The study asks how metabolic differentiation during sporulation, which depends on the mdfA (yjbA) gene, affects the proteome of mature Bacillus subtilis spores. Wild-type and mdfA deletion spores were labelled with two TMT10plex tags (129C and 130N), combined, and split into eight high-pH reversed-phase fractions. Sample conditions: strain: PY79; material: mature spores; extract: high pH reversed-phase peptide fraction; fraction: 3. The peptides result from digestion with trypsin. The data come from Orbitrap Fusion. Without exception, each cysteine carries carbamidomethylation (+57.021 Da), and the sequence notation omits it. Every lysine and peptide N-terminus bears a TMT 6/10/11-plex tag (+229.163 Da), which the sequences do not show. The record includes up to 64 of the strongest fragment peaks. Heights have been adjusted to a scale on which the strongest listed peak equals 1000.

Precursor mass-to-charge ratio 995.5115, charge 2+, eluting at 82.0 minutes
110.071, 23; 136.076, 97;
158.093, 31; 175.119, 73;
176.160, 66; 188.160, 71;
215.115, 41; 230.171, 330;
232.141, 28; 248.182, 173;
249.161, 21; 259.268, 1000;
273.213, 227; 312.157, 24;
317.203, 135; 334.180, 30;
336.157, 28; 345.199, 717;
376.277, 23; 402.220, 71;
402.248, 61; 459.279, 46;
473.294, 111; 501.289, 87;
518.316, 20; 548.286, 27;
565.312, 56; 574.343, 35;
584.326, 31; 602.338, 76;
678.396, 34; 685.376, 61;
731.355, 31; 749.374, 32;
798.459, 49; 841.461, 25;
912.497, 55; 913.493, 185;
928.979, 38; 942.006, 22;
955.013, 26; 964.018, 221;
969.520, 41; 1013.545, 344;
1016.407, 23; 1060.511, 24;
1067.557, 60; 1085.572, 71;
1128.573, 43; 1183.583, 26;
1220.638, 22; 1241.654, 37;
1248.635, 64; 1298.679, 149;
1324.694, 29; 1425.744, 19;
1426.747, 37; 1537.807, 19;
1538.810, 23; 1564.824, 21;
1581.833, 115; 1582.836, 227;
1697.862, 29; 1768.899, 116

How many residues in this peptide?
Its length is 16 residues.

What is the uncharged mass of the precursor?
Result 1989.008 Da; calc: (m/z − 1.00728) × 2.

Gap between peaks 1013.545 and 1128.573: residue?
Measured gap 115.028 versus residue mass 115.027: a match to aspartate (D).

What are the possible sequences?
1. N[+0.9840]GVTM[+15.9949]LDTAYIYGIGR | confident

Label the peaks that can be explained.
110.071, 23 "n/a"; 136.076, 97 "imm(Y)";
158.093, 31 "y1-NH3"; 175.119, 73 "y1";
176.160, 66 "n/a"; 188.160, 71 "n/a";
215.115, 41 "y2-NH3"; 230.171, 330 "whole tag";
232.141, 28 "y2"; 248.182, 173 "n/a";
249.161, 21 "n/a"; 259.268, 1000 "n/a";
273.213, 227 "n/a"; 312.157, 24 "n/a";
317.203, 135 "a1"; 334.180, 30 "internal-IYG";
336.157, 28 "internal-TAY"; 345.199, 717 "b1";
376.277, 23 "n/a"; 402.220, 71 "b2";
402.248, 61 "y4"; 459.279, 46 "n/a";
473.294, 111 "a3"; 501.289, 87 "b3";
518.316, 20 "n/a"; 548.286, 27 "y5-NH3";
565.312, 56 "y5"; 574.343, 35 "a4";
584.326, 31 "b4-H2O"; 602.338, 76 "b4";
678.396, 34 "y6"; 685.376, 61 "b5-CH4SO";
731.355, 31 "n/a"; 749.374, 32 "b5";
798.459, 49 "b6-CH4SO"; 841.461, 25 "y7";
912.497, 55 "y8"; 913.493, 185 "n/a";
928.979, 38 "n/a"; 942.006, 22 "n/a";
955.013, 26 "n/a"; 964.018, 221 "n/a";
969.520, 41 "n/a"; 1013.545, 344 "y9";
1016.407, 23 "n/a"; 1060.511, 24 "n/a";
1067.557, 60 "n/a"; 1085.572, 71 "b9-CH4SO";
1128.573, 43 "y10"; 1183.583, 26 "n/a";
1220.638, 22 "n/a"; 1241.654, 37 "y11";
1248.635, 64 "b10-CH4SO"; 1298.679, 149 "n/a";
1324.694, 29 "y12-CH4SO"; 1425.744, 19 "y13-CH4SO";
1426.747, 37 "n/a"; 1537.807, 19 "n/a";
1538.810, 23 "n/a"; 1564.824, 21 "n/a";
1581.833, 115 "y15-CH4SO"; 1582.836, 227 "n/a";
1697.862, 29 "n/a"; 1768.899, 116 "n/a"

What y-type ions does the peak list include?
y1, y2, y4, y5, y6, y7, y8, y9, y10 and y11.